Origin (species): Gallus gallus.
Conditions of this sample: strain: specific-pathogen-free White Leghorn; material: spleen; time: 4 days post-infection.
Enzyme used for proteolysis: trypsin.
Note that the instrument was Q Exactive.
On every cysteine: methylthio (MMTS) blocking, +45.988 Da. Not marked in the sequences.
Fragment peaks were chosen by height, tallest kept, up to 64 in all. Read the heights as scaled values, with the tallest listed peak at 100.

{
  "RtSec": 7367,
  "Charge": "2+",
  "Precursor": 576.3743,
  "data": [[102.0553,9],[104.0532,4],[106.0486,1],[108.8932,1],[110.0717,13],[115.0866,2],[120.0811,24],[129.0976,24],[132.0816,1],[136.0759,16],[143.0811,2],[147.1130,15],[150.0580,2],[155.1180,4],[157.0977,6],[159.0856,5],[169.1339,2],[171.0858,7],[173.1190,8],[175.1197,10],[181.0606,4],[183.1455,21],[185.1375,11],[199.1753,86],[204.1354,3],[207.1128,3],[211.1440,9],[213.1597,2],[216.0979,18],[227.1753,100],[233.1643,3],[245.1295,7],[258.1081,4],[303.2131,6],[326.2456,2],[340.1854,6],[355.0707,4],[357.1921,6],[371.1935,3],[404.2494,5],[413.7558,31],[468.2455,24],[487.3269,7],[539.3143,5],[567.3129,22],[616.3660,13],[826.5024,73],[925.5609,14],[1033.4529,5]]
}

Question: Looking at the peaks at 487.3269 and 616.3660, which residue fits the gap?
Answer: A residue mass of 129.0426, that of glutamate (E), matches the observed gap of 129.0391.

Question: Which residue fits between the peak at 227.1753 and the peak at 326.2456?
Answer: Delta = 99.0703; match: valine (V) (residue mass 99.0684).

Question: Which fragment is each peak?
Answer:
b2: 227.18
y7: 826.50
y7²⁺: 413.76
internal PIEQ: 468.25
internal PIEQV: 567.31
y1: 147.11
y5: 616.37
imm E: 102.06
y4: 487.33
internal PIE: 340.19
internal IEQ: 371.19
b3: 326.25

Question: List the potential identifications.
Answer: ILVPIEQVLK - 0.99